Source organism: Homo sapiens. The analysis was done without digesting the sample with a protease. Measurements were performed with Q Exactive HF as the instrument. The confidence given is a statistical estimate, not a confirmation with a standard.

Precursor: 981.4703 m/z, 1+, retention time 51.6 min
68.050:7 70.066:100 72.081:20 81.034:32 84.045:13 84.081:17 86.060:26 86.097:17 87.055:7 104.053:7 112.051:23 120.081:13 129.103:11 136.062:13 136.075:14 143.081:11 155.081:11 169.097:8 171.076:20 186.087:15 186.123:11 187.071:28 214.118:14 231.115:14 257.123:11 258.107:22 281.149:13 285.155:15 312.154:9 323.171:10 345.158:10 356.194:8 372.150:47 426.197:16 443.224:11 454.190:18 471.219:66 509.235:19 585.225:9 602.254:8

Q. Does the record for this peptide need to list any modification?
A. Negative.

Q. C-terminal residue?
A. It is valine (V).

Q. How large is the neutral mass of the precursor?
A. 980.463 Da, the result of (m/z minus 1.00728) times 1.

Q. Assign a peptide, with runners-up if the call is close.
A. DAANVMVYV, probability 0.99

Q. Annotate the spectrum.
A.
  281.149 y2
  187.071 b2
  258.107 b3
  372.150 b4
  471.219 b5
  602.254 b6
  454.190 b5-NH3
  585.225 b6-NH3
  443.224 a5
  257.123 internal-AAN
  285.155 internal-ANV
  345.158 internal-NVM
  356.194 internal-AANV
  72.081 V immonium
  87.055 N immonium
  104.053 M immonium
  136.075 Y immonium